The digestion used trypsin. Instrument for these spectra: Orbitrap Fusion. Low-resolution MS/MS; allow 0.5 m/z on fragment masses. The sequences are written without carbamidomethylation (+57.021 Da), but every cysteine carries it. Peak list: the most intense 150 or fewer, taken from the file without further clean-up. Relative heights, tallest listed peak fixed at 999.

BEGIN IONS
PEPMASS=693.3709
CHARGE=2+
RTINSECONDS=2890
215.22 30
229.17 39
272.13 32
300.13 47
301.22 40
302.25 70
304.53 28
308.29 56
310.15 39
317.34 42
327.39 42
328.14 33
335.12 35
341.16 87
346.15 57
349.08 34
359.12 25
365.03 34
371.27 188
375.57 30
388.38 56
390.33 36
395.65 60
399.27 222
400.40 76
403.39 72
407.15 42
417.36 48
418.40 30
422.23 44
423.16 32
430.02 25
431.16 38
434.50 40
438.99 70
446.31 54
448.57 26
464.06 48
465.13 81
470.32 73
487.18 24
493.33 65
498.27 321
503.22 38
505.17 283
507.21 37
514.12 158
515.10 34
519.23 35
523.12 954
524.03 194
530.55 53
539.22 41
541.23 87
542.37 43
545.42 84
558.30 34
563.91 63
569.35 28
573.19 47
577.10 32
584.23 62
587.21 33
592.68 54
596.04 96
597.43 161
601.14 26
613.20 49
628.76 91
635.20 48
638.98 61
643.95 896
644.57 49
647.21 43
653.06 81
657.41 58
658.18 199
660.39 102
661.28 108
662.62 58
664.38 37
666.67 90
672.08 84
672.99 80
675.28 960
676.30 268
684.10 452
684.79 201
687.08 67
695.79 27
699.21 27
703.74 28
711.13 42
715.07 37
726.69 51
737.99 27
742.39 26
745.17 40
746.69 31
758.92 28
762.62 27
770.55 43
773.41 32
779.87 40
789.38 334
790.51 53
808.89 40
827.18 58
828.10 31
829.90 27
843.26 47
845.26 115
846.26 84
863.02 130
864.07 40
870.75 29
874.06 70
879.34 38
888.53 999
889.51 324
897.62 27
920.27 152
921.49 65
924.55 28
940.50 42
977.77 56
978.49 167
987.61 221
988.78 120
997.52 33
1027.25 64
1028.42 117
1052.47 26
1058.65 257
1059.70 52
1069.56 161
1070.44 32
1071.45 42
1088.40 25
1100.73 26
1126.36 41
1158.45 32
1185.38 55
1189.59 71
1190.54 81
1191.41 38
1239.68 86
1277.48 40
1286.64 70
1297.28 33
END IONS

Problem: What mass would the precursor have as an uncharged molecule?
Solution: 1384.727 Da; that is (m/z − 1.00728) times 2.

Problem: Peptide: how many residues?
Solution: 13 residues long.

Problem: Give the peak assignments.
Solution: {"317.34": "y3+ +VAK", "446.31": "y4+ +E", "545.42": "y5+ +V", "660.39": "y6+ +D", "789.38": "y7+ +E", "888.53": "y8+ +V", "987.61": "y9+ +V", "1058.65": "y10+ +A", "1189.59": "y11+ +M", "1286.64": "y12+ +P", "643.95": "y12++", "399.27": "b4+", "498.27": "b5+ +V", "597.43": "b6+ +V", "940.50": "b9+ +EDV", "1069.56": "b10+ +E", "1239.68": "b12+ +VA", "310.15": "b3-H2O+", "371.27": "a4+", "470.32": "a5+", "684.10": "parent-H2O++", "400.40": "b4+ M+1", "790.51": "y7+ M+1", "889.51": "y8+ M+1", "988.78": "y9+ M+1", "1059.70": "y10+ M+1", "1070.44": "b10+ M+1"}

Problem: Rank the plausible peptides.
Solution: VPMAVVEDVEVAK, secure, 99%

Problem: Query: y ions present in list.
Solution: y3, y4, y5, y6, y7, y8, y9, y10, y11 and y12.

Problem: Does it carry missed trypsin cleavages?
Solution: The peptide contains none.